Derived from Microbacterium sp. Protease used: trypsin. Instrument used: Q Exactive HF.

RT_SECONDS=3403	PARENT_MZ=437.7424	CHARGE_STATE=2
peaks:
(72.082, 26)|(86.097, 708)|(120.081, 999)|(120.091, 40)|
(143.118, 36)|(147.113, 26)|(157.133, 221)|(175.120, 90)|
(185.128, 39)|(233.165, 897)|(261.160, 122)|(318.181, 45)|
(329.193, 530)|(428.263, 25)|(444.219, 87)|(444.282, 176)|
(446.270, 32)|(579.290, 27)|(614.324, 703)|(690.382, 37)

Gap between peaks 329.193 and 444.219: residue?
With a residue mass of 115.027, aspartate (D) matches the gap of 115.026.

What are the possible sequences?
{"FIGIDGPR": 0.99}

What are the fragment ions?
175.120: y1, 329.193: y3, 444.219: y4, 614.324: y6, 261.160: b2, 318.181: b3, 233.165: a2, 86.097: immonium L/I, 120.081: immonium F

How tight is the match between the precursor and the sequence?
The calculated m/z equals 437.7427; accordingly, the error equals -0.7 ppm.